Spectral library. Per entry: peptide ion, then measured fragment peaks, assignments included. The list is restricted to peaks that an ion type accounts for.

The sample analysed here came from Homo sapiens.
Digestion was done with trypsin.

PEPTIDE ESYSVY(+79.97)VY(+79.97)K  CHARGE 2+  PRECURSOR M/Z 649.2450
• {362.137, 0.03} [b3-H2O]
• {390.144, 0.10} [y2]
• {430.137, 0.07} [internal-SVY(+79.97)]
• {449.168, 0.13} [b4-H2O]
• {467.178, 0.06} [b4]
• {489.208, 0.10} [y3]
• {529.206, 0.04} [internal-SVY(+79.97)V]
• {541.207, 0.18} [y7²⁺]
• {548.239, 0.07} [b5-H2O]
• {575.715, 0.06} [y8-H2O²⁺]
• {584.723, 0.03} [y8²⁺]
• {640.243, 0.02} [precursor-H2O²⁺]
• {714.234, 0.03} [y4-H2O]
• {732.240, 0.85} [y4]
• {831.315, 0.39} [y5]
• {918.344, 1.00} [y6]
• {1063.394, 0.09} [y7-H2O]
• {1081.406, 0.17} [y7]
• {1297.485, 0.07} [precursor]
P(correct): 99%

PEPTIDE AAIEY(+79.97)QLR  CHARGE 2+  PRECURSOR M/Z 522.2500
• {256.164, 0.04} [b3]
• {394.674, 0.04} [y5²⁺]
• {399.238, 0.02} [y3-NH3]
• {416.263, 0.03} [y3]
• {442.706, 0.03} [y6-NH3²⁺]
• {485.178, 0.04} [internal-Y(+79.97)QL]
• {501.142, 0.04} [internal-EY(+79.97)Q]
• {642.262, 0.05} [y4-NH3]
• {659.292, 0.35} [y4]
• {770.320, 0.16} [y5-H2O]
• {771.296, 0.04} [y5-NH3]
• {788.332, 0.85} [y5]
• {901.421, 1.00} [y6]
• {972.455, 0.04} [y7]
P(correct): 99%

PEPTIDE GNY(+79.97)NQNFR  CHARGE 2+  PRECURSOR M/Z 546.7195
• {322.189, 0.57} [y2]
• {339.667, 0.17} [y5²⁺]
• {415.108, 0.18} [b3]
• {436.234, 0.64} [y3]
• {512.120, 0.14} [b4-NH3]
• {564.291, 0.73} [y4]
• {657.201, 0.28} [b5]
• {661.302, 0.15} [y5-NH3]
• {678.331, 1.00} [y5]
• {921.372, 0.39} [y6]
P(correct): 99%